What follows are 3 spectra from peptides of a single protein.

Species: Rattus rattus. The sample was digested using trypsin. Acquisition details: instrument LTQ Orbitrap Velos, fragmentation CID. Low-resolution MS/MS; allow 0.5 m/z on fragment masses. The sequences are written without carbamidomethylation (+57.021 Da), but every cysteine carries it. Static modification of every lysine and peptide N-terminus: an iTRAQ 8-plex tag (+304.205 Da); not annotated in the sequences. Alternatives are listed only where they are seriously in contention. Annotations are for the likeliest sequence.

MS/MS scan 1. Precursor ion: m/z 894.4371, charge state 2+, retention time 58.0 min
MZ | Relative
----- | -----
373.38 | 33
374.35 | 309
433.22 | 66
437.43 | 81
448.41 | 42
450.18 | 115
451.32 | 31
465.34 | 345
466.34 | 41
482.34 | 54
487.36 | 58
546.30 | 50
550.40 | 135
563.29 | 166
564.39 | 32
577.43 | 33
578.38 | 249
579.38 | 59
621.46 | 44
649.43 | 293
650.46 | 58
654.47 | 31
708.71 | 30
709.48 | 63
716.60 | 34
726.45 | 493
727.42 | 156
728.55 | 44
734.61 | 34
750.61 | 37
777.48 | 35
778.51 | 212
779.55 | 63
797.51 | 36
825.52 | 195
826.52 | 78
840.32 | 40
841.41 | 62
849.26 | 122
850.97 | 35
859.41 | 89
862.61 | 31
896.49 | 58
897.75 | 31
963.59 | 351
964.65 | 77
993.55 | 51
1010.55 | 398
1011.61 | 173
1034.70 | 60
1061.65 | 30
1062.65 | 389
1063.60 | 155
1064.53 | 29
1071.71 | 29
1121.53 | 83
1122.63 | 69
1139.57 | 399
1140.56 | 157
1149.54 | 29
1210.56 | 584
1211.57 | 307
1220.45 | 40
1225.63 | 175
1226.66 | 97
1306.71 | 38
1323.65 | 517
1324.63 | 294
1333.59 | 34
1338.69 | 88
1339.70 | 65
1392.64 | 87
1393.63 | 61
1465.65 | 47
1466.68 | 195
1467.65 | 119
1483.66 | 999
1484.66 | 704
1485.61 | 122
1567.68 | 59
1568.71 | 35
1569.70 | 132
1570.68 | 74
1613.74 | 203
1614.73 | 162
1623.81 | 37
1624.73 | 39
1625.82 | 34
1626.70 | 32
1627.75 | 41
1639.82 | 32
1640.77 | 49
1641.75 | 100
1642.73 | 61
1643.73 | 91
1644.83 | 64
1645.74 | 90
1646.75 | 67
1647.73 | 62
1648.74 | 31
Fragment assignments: 450.18: y(3)+, 563.29: y(4)+, 726.45: y(5)+, 825.52: y(6)+, 896.49: y(7)+, 1010.55: y(8)+, 1139.57: y(9)+, 1210.56: y(10)+, 1323.65: y(11)+, 465.34: b(1)+, 578.38: b(2)+, 649.43: b(3)+, 778.51: b(4)+, 963.59: b(6)+, 1062.65: b(7)+, 1225.63: b(8)+, 1338.69: b(9)+, 1613.74: b(11)+, 433.22: y(3)-NH3+, 546.30: y(4)-NH3+, 993.55: y(8)-NH3+, 1121.53: y(9)-H2O+, 1306.71: y(11)-NH3+, 437.43: a(1)+, 550.40: a(2)+, 621.46: a(3)+, 451.32: y(3)+ M+1, 466.34: b(1)+ M+1, 564.39: y(4)+ M+1, 579.38: b(2)+ M+1, 650.46: b(3)+ M+1, 727.42: y(5)+ M+1, 779.55: b(4)+ M+1, 826.52: y(6)+ M+1, 964.65: b(6)+ M+1, 1011.61: y(8)+ M+1, 1063.60: b(7)+ M+1, 1140.56: y(9)+ M+1, 1211.57: y(10)+ M+1, 1226.66: b(8)+ M+1, 1324.63: y(11)+ M+1, 1339.70: b(9)+ M+1, 1614.73: b(11)+ M+1
Plausible peptides: {"CLAENAVYLCDR": 0.99}

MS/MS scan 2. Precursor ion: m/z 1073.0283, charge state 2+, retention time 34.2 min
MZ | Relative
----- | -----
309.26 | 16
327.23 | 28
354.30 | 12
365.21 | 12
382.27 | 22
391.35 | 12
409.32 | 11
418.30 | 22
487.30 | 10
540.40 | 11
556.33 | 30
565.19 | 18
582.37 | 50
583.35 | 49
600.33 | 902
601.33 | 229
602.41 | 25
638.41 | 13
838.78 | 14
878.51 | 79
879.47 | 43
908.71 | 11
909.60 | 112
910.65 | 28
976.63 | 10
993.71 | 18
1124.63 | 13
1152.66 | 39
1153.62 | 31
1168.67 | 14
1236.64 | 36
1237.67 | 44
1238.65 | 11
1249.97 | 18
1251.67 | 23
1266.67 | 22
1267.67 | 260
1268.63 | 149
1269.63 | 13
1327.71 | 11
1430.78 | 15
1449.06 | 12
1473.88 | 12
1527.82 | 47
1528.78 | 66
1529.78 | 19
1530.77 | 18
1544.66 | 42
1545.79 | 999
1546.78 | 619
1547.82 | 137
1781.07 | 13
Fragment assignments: 600.33: y(5)+, 878.51: y(7)+, 1236.64: y(10)+, 418.30: b(1)+, 638.41: b(3)+, 909.60: b(5)+, 1152.66: b(7)+, 1267.67: b(8)+, 1430.78: b(9)+, 1545.79: b(10)+, 582.37: y(5)-H2O+, 1527.82: b(10)-H2O+, 1528.78: b(10)-NH3+, 601.33: y(5)+ M+1, 879.47: y(7)+ M+1, 910.65: b(5)+ M+1, 1153.62: b(7)+ M+1, 1268.63: b(8)+ M+1, 1529.78: b(10)-NH3+ M+1, 1546.78: b(10)+ M+1
Plausible peptides: {"LYGRDNEDYDPQTVR": 0.99}

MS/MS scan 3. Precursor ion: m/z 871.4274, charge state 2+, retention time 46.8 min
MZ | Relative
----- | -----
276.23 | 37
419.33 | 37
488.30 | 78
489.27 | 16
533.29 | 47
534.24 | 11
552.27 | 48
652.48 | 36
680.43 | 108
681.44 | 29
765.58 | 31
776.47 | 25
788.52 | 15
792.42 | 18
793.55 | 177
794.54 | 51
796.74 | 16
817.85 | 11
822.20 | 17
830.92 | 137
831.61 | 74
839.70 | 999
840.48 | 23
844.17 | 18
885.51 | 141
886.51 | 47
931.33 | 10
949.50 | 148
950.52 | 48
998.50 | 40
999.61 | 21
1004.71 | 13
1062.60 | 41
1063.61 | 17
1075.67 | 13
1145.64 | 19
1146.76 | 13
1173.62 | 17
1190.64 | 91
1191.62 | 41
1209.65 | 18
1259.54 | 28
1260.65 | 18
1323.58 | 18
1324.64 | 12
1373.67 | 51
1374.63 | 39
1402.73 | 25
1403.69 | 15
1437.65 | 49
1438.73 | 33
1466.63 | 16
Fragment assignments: 276.23: y(2)+, 552.27: y(4)+, 949.50: y(8)+, 1062.60: y(9)+, 419.33: b(1)+, 533.29: b(2)+, 680.43: b(3)+, 793.55: b(4)+, 1075.67: b(7)+, 1190.64: b(8)+, 776.47: b(4)-NH3+, 652.48: a(3)+, 765.58: a(4)+, 681.44: b(3)+ M+1, 794.54: b(4)+ M+1, 950.52: y(8)+ M+1, 1063.61: y(9)+ M+1
Plausible peptides: {"NNFLPNADM(ox)ETR": 0.99}

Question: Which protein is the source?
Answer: ubiquitinyl hydrolase 1 (Usp9x, A0A0G2K2C7, Rattus norvegicus).